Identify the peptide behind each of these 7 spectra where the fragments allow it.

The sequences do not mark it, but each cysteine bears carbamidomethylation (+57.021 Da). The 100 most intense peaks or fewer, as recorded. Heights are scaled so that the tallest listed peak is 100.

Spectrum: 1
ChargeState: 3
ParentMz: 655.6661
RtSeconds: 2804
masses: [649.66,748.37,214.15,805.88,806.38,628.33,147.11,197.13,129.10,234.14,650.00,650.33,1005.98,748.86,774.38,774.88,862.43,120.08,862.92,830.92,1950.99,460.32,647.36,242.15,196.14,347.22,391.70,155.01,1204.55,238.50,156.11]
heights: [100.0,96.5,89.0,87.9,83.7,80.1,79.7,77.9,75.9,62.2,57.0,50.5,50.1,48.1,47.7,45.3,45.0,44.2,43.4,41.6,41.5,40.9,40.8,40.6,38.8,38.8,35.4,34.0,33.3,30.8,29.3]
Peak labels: 129.10 y1-H2O | 147.11 y1 | 214.15 a2 | 234.14 y2 | 242.15 b2 | 347.22 y3 | 460.32 y4 | 649.66 parent-H2O 3+ | 650.00 parent-H2O 3+ 13C | 650.33 parent-H2O 3+ 13C2 | 748.37 y14 2+ | 805.88 y15 2+ | 806.38 y15 2+ 13C | 862.43 y16 2+ | 862.92 y16 2+ 13C
Interpretation: QLLDDSGM(ox)DASIKDLLSK 90%

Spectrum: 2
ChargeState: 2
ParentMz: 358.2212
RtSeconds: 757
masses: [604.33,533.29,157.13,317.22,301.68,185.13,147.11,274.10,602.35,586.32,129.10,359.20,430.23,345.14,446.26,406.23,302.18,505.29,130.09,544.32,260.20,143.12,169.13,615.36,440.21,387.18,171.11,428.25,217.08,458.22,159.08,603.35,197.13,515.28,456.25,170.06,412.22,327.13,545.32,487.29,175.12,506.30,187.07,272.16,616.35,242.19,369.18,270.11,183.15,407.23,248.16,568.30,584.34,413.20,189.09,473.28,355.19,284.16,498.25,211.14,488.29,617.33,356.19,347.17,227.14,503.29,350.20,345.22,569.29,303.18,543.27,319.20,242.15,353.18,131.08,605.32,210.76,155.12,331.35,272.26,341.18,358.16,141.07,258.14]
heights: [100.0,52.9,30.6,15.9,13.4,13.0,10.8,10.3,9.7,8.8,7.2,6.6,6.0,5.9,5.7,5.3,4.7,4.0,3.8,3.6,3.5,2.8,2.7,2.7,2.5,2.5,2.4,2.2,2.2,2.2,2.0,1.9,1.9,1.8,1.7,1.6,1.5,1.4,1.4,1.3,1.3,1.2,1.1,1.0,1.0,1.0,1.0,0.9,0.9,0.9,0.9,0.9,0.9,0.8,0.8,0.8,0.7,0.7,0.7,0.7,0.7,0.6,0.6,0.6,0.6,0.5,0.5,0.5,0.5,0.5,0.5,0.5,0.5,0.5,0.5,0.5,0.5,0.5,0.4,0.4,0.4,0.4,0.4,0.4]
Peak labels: 129.10 y1-H2O | 130.09 y1-NH3 | 147.11 y1 | 183.15 a2 | 211.14 b2 | 248.16 y2 | 301.68 y6 2+ | 302.18 y6 2+ 13C | 319.20 y3 | 406.23 y4 | 407.23 y4 13C | 505.29 y5 | 506.30 y5 13C | 584.34 y6-H2O | 602.35 y6 | 603.35 y6 13C
Interpretation: IPVSATK 80%; or something unlisted 20%

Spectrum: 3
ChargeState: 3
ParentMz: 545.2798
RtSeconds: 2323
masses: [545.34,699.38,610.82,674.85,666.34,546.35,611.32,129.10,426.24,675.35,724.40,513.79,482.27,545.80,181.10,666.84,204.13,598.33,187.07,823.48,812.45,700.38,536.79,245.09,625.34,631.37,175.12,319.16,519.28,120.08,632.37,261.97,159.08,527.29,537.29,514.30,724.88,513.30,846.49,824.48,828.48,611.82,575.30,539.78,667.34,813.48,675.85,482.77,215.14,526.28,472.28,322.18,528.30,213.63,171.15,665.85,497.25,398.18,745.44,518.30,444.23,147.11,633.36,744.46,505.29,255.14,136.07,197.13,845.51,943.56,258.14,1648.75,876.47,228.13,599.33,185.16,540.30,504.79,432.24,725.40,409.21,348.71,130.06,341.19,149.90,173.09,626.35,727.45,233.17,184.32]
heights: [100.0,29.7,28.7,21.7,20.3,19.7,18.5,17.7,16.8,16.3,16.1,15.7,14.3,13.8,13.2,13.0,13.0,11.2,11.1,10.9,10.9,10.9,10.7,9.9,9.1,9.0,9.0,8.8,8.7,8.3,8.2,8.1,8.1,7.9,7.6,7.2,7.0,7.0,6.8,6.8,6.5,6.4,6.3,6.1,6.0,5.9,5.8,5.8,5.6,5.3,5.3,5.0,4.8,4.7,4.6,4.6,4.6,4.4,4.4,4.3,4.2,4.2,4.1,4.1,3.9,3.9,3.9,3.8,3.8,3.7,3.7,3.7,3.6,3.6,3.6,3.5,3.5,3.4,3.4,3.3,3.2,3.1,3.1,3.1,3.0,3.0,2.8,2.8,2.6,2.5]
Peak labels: 136.07 immonium Y | 159.08 a2 | 175.12 y1 | 187.07 b2 | 258.14 a3 | 482.27 y7 2+ | 482.77 y7 2+ 13C | 527.29 internal EQLR | 539.78 y8 2+ | 575.30 y9 2+ | 610.82 y10 2+ | 665.85 y11-H2O 2+ | 666.34 y11-NH3 2+ | 666.84 y11-NH3 2+ 13C | 667.34 y11-NH3 2+ 13C2 | 674.85 y11 2+ | 675.35 y11 2+ 13C | 675.85 y11 2+ 13C2 | 724.40 y12 2+
Interpretation: DAVQAADYVEQLRR 95%

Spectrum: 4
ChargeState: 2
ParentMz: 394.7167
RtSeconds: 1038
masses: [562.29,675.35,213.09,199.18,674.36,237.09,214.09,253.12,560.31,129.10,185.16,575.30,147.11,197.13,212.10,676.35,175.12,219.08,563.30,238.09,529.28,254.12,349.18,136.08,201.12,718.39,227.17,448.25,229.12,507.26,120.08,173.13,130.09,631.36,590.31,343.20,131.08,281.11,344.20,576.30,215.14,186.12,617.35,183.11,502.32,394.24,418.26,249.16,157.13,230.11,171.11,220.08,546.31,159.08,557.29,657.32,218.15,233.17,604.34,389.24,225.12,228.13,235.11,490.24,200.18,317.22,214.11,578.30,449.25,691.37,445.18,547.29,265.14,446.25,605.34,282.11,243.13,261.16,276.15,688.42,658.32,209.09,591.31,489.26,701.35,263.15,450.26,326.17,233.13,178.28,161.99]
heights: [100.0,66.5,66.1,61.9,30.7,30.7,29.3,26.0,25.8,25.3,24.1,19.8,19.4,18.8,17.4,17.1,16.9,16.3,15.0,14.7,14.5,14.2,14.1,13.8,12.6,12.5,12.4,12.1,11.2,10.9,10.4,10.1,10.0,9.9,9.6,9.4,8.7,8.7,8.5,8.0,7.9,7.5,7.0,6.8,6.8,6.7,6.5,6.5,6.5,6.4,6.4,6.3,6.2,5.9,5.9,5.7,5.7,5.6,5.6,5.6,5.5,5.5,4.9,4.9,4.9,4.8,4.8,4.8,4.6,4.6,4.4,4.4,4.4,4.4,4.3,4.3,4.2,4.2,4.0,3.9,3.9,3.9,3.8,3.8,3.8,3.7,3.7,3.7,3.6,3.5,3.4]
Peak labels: none
Interpretation: not identified

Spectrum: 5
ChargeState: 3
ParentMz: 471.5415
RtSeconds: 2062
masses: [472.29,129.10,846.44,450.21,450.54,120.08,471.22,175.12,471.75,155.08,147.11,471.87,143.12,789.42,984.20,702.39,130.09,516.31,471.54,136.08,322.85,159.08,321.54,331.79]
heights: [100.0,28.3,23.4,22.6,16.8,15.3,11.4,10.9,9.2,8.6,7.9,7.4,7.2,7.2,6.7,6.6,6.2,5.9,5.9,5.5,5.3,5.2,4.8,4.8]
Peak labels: none
Interpretation: none found

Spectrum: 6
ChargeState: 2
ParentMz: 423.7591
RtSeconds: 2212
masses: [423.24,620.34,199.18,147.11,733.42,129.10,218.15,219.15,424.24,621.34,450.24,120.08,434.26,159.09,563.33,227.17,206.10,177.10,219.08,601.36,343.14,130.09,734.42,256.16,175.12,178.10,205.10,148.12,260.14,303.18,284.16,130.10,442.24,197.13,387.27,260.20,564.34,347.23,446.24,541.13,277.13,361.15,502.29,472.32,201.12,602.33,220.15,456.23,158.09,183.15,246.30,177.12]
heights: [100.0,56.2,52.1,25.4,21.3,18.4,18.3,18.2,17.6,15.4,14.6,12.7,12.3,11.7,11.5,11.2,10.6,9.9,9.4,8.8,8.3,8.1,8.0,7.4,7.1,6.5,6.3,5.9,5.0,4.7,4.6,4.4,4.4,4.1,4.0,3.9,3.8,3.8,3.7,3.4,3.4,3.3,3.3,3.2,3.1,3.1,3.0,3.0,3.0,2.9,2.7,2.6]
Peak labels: 129.10 y1-H2O | 130.09 y1-NH3 | 130.10 y1-H2O 13C | 147.11 y1 | 148.12 y1 13C | 159.09 immonium W | 199.18 a2 | 201.12 internal SI | 227.17 b2 | 260.20 y2 | 343.14 internal WSS-H2O | 347.23 y3 | 361.15 internal WSS | 434.26 y4 | 602.33 y5-H2O | 620.34 y5 | 621.34 y5 13C | 733.42 y6 | 734.42 y6 13C
Interpretation: IIWSSIK 98%

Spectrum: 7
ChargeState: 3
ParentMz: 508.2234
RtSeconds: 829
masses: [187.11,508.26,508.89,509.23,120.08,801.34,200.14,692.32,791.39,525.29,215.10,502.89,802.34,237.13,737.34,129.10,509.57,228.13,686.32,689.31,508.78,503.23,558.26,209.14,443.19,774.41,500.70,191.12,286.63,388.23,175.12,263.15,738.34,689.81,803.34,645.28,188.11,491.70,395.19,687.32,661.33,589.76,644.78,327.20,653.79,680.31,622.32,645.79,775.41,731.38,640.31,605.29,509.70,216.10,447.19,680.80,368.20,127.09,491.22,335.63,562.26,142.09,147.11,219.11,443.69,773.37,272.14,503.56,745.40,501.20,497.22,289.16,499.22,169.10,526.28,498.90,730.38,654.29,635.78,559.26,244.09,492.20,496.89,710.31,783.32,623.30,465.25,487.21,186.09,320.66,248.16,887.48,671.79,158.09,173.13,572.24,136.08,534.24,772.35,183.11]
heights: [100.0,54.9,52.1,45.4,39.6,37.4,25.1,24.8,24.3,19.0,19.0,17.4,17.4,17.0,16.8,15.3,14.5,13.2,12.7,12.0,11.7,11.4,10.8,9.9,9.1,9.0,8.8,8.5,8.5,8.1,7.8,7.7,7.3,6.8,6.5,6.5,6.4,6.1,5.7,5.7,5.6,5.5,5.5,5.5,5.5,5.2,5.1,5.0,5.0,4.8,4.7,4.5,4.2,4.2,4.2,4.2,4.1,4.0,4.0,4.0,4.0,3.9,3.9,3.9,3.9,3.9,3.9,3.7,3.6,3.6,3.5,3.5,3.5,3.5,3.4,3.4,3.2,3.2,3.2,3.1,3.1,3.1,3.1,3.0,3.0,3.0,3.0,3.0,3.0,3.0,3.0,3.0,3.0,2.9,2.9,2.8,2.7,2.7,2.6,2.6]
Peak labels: none
Interpretation: no reliable match

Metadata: Organism: Caenorhabditis elegans. Sample conditions: material: embryos; treatment: heat stress (26 °C); extract: GFP-Trap immunoprecipitation. enzyme=trypsin. Acquisition details: instrument Orbitrap Exploris 480, fragmentation HCD.